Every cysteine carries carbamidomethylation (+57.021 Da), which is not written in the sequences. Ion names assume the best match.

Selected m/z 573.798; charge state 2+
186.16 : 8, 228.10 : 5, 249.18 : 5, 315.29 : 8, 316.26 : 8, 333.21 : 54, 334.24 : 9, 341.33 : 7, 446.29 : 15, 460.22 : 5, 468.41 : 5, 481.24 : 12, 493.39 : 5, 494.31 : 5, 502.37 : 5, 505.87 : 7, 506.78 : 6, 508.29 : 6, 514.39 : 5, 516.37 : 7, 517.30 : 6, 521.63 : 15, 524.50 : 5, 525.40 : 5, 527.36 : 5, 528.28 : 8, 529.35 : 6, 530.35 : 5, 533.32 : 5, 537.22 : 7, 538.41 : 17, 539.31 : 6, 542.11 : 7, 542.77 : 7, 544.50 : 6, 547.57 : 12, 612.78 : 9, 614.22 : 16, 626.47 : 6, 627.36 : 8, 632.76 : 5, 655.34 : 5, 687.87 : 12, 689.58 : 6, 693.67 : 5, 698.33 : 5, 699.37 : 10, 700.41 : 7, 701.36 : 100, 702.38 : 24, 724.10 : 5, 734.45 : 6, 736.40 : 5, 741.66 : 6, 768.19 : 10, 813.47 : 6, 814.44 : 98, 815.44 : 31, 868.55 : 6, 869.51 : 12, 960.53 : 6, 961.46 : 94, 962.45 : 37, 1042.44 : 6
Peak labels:
b(2)	186.16
b(3)-H2O	315.29
b(3)	333.21
y(2)	341.33
b(4)	446.29
y(7)++	481.24
b(5)	533.32
y(4)	614.22
y(5)	701.36
y(5) isotope	702.38
y(6)	814.44
y(6) isotope	815.44
y(7)	961.46
y(7) isotope	962.45
Putative peptide: NAFISCIWK(+8)
Certainty: firm, 99%
Modifications: a heavy SILAC label on K9; Chemical formula: C47[13C]6H79N11[15N]2O13S; Matched intensity: 60%; Cleavages seen: 5 of 8; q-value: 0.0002

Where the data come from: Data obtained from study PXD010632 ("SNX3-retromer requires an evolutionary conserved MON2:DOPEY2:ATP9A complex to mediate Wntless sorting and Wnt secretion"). Biological source: Homo sapiens. Enzymatic digestion was performed using trypsin. Instrument = LTQ Orbitrap Velos; fragmentation = CID. Fragment m/z values are accurate only to about 0.5.